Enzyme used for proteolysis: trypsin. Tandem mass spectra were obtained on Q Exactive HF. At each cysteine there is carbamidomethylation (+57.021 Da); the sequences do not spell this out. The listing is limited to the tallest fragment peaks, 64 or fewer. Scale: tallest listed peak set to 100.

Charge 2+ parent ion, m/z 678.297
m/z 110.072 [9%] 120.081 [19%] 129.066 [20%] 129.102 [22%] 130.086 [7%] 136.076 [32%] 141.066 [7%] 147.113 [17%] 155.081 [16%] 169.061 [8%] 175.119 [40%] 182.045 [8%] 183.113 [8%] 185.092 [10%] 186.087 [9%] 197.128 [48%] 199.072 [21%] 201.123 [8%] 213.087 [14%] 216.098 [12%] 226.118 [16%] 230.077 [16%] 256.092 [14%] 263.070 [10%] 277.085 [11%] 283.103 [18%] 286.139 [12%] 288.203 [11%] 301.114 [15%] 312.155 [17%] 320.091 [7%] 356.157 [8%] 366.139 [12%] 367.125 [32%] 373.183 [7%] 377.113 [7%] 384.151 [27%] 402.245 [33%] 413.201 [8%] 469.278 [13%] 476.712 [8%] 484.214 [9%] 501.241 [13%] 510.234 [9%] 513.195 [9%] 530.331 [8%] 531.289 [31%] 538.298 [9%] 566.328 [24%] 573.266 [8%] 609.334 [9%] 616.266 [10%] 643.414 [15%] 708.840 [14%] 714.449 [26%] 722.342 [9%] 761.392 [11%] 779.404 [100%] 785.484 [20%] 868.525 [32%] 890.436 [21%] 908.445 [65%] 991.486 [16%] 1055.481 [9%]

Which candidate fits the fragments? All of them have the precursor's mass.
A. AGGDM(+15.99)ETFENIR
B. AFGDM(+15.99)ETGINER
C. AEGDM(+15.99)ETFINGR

(A)

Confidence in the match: 99%
Assigned peaks:
m/z 779.404: y6
m/z 908.445: y7
m/z 175.119: y1
m/z 402.245: y3
m/z 531.289: y4
m/z 384.151: b5-CH4SO
m/z 890.436: y7-H2O
m/z 129.066: b2
m/z 120.081: immonium F
m/z 283.103: b4-H2O
m/z 991.486: y8-CH4SO
m/z 230.077: GGD internal
m/z 301.114: b4
m/z 288.203: y2
m/z 761.392: y6-H2O
m/z 186.087: b3
m/z 513.195: b6-CH4SO
m/z 1055.481: y8
m/z 377.113: GGDM(+15.99) internal
m/z 320.091: GDM(+15.99) internal